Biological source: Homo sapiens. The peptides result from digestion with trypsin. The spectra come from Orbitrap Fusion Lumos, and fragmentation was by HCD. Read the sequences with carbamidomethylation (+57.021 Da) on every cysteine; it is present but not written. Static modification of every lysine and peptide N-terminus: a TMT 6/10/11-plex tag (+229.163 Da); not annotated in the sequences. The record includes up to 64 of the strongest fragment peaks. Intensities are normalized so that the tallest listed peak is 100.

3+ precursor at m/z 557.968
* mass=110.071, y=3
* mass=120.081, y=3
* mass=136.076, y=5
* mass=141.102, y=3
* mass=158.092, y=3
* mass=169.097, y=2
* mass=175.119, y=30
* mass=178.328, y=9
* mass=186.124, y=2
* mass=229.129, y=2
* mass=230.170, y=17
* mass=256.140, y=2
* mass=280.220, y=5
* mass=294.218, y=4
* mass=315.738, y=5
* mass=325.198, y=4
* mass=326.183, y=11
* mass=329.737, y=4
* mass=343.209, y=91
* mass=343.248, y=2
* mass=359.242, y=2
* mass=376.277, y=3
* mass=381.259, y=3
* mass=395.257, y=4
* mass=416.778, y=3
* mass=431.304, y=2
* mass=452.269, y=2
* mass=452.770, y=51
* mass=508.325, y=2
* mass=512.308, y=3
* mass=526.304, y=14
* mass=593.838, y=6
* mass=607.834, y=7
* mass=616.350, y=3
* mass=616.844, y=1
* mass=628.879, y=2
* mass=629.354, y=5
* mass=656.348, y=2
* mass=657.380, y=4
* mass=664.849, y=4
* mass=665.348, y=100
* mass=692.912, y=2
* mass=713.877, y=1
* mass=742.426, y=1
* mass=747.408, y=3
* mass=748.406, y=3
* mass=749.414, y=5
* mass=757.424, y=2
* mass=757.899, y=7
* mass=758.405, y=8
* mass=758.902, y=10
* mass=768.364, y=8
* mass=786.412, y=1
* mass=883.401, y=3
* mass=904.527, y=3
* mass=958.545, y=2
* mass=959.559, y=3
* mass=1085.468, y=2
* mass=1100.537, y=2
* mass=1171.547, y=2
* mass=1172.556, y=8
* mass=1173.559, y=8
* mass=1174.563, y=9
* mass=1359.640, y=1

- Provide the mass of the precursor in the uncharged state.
  Multiplying (m/z − 1.00728) by 3 gives a neutral mass of 1670.882 Da.

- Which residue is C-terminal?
  Arginine, written R.

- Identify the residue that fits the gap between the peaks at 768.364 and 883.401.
  The residue mass of aspartate (D) is 115.027, which matches the gap of 115.037.

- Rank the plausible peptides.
  KAMDFYDPAR
Confidence: high

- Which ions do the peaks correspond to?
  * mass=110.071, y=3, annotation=n/a
* mass=120.081, y=3, annotation=imm(F)
* mass=136.076, y=5, annotation=imm(Y)
* mass=141.102, y=3, annotation=internal-PA-CO
* mass=158.092, y=3, annotation=y1-NH3+
* mass=169.097, y=2, annotation=internal-PA
* mass=175.119, y=30, annotation=y1+
* mass=178.328, y=9, annotation=n/a
* mass=186.124, y=2, annotation=n/a
* mass=229.129, y=2, annotation=y2-NH3+
* mass=230.170, y=17, annotation=tag ion
* mass=256.140, y=2, annotation=n/a
* mass=280.220, y=5, annotation=n/a
* mass=294.218, y=4, annotation=b1++
* mass=315.738, y=5, annotation=n/a
* mass=325.198, y=4, annotation=y3-H2O+
* mass=326.183, y=11, annotation=y3-NH3+
* mass=329.737, y=4, annotation=b2++
* mass=343.209, y=91, annotation=y3+
* mass=343.248, y=2, annotation=n/a
* mass=359.242, y=2, annotation=n/a
* mass=376.277, y=3, annotation=n/a
* mass=381.259, y=3, annotation=n/a
* mass=395.257, y=4, annotation=b3++
* mass=416.778, y=3, annotation=n/a
* mass=431.304, y=2, annotation=n/a
* mass=452.269, y=2, annotation=n/a
* mass=452.770, y=51, annotation=b4++
* mass=508.325, y=2, annotation=n/a
* mass=512.308, y=3, annotation=n/a
* mass=526.304, y=14, annotation=b5++
* mass=593.838, y=6, annotation=n/a
* mass=607.834, y=7, annotation=b6++
* mass=616.350, y=3, annotation=n/a
* mass=616.844, y=1, annotation=n/a
* mass=628.879, y=2, annotation=n/a
* mass=629.354, y=5, annotation=n/a
* mass=656.348, y=2, annotation=b7-H2O++
* mass=657.380, y=4, annotation=n/a
* mass=664.849, y=4, annotation=n/a
* mass=665.348, y=100, annotation=b7++
* mass=692.912, y=2, annotation=n/a
* mass=713.877, y=1, annotation=b8++
* mass=742.426, y=1, annotation=n/a
* mass=747.408, y=3, annotation=n/a
* mass=748.406, y=3, annotation=n/a
* mass=749.414, y=5, annotation=n/a
* mass=757.424, y=2, annotation=n/a
* mass=757.899, y=7, annotation=n/a
* mass=758.405, y=8, annotation=n/a
* mass=758.902, y=10, annotation=n/a
* mass=768.364, y=8, annotation=y6+
* mass=786.412, y=1, annotation=n/a
* mass=883.401, y=3, annotation=y7+
* mass=904.527, y=3, annotation=b4+
* mass=958.545, y=2, annotation=n/a
* mass=959.559, y=3, annotation=n/a
* mass=1085.468, y=2, annotation=y9+
* mass=1100.537, y=2, annotation=n/a
* mass=1171.547, y=2, annotation=n/a
* mass=1172.556, y=8, annotation=n/a
* mass=1173.559, y=8, annotation=n/a
* mass=1174.563, y=9, annotation=n/a
* mass=1359.640, y=1, annotation=n/a

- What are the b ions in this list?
  b1, b2, b3, b4, b5, b6, b7 and b8.